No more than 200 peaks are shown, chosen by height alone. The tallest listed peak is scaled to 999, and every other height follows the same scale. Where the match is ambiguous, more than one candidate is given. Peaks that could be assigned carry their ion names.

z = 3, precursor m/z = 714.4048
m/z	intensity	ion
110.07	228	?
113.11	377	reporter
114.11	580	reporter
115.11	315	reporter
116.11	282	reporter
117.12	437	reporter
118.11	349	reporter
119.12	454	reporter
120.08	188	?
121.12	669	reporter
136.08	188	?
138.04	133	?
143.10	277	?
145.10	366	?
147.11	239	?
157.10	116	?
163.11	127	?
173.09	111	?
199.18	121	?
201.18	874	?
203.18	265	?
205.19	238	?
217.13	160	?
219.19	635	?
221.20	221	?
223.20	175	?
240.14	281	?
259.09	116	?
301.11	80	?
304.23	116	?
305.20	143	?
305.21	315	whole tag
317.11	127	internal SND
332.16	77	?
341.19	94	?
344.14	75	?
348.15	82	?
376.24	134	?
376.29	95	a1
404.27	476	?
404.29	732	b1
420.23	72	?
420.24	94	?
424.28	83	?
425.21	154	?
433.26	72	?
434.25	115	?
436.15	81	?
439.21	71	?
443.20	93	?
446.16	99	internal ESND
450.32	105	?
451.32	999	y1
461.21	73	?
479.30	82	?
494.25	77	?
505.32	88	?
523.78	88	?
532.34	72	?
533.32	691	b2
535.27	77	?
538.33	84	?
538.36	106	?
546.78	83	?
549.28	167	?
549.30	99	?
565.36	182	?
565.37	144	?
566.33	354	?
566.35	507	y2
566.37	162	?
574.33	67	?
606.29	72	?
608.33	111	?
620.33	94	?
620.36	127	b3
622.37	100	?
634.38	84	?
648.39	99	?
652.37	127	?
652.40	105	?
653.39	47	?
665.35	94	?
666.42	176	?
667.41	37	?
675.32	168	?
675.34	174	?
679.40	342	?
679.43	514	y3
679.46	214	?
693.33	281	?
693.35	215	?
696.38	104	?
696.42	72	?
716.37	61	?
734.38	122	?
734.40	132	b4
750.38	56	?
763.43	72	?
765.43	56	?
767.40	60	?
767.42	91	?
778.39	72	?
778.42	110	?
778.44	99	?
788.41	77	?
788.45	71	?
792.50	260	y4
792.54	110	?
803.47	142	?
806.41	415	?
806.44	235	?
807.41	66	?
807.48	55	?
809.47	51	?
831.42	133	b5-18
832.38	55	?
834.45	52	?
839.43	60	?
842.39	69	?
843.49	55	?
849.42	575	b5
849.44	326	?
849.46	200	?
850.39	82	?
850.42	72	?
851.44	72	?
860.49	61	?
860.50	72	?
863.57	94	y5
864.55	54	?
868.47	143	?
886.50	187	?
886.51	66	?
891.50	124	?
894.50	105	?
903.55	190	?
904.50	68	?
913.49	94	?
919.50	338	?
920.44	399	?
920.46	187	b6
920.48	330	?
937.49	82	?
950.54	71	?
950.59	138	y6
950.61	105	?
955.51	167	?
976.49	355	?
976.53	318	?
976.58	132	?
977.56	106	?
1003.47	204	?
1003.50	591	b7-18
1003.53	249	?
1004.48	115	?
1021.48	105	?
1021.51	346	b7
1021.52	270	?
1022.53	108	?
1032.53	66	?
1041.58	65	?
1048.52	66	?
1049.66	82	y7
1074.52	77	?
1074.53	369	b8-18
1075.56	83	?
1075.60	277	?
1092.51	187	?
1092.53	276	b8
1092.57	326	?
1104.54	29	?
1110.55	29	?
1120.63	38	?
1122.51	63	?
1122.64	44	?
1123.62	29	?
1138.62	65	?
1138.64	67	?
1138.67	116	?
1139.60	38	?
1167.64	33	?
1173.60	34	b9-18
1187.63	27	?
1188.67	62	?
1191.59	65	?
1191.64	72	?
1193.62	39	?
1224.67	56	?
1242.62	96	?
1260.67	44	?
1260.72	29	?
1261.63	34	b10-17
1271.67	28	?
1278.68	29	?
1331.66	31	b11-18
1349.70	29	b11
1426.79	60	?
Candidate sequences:
1. [+304.2054]-VESNDATAVSAIIDK[+304.2054]: confident
Modifications: an iTRAQ 8-plex tag on the N-terminus and an iTRAQ 8-plex tag on K15
Molecular formula: C78[13C]14H157N23[15N]2O32
Theoretical neutral mass: 2140.1837 Da
Precursor error: +4.1 ppm
Matched intensity: 33%
Bond coverage: 14 of 14
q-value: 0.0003

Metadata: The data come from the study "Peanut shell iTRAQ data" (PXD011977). Sample: Arachis hypogaea. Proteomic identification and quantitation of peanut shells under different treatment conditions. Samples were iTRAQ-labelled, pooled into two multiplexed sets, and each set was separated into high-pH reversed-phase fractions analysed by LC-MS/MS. Experimental condition: run type: fraction series; material: shell; extract: high-pH reversed-phase peptide fraction; itraq channels: mixed treatment conditions. The peptides come from proteins digested with trypsin. Spectra from TripleTOF 5600.